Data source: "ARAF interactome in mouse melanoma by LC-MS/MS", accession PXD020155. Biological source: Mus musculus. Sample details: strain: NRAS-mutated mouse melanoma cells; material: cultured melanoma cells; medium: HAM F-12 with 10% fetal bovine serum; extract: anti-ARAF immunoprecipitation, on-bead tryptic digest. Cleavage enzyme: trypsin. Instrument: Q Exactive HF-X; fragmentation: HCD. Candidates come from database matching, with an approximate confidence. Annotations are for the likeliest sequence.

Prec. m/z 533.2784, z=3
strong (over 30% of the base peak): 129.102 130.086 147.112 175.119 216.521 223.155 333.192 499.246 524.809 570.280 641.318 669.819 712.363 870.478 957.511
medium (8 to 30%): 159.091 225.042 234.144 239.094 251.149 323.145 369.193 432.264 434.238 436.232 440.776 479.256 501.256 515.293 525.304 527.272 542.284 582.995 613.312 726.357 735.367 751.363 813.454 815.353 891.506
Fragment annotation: 147.112 -> y(1), 813.454 -> y(7), 870.478 -> y(8), 957.511 -> y(9), 479.256 -> y(9) 2+, 499.246 -> b(5), 570.280 -> b(6), 641.318 -> b(7), 669.819 -> b(14) 2+, 726.357 -> b(15) 2+, 129.102 -> y(1)-H2O, 130.086 -> y(1)-NH3, 712.363 -> y(15)-H2O 2+, 542.284 -> a(6), 527.272 -> parent-H2O 3+
First choice: RMGPGAASGGERPNLK (prob. 0.90)
Modified residues: none
Elemental formula: C65H112N24O21S
Calculated monoisotopic mass: 1596.8155 Da
Error: -1.3 ppm
From protein: Ras-related protein Rab-1B (Rab1b, Q9D1G1)
Position in protein: 172-187
Residues the ladder does not order: R1-G5, G10-N14